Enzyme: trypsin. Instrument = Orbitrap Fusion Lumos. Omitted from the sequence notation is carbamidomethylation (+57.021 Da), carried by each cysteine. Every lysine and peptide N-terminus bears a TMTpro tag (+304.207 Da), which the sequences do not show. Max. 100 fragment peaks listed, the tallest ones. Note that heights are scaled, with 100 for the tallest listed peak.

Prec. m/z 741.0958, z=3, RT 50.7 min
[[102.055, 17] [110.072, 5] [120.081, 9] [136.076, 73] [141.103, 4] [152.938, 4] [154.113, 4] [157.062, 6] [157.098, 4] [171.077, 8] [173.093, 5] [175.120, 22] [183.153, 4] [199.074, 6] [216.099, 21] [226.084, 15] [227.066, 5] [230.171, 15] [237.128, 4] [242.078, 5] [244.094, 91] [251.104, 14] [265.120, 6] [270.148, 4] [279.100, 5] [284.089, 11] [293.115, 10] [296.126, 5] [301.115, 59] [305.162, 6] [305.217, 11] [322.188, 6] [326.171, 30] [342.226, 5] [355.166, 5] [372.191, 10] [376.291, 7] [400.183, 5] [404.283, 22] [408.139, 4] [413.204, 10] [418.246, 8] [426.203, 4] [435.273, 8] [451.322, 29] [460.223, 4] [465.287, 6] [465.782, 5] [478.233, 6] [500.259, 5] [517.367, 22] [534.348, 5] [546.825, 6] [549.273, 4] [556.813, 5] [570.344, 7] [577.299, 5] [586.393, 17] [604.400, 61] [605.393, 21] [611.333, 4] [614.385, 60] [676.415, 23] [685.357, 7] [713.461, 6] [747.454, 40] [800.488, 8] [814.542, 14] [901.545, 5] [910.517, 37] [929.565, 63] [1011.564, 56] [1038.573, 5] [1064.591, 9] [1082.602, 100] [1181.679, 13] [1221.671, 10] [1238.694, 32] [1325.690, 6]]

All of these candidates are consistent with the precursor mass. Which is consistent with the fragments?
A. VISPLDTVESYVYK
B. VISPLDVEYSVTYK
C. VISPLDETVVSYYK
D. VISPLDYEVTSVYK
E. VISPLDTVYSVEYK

Candidate D. A count of matched b and y ions gives 8 for A, 9 for B, 7 for C, 11 for D and 7 for E.

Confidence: 99%
Annotated peaks:
451.322,y1 +K
614.385,y2 +Y
713.461,y3 +V
800.488,y4 +S
901.545,y5 +T
404.283,b1 +V
517.367,b2 +I
604.400,b3 +S
814.542,b5 +PL
929.565,b6 +D
1221.671,b8 +YE
556.813,y7-NH3++
586.393,b3-H2O
376.291,a1
326.171,int. PLD
408.139,int. DYE
413.204,int. SPLD
102.055,E immonium
136.076,Y immonium
305.217,tag ion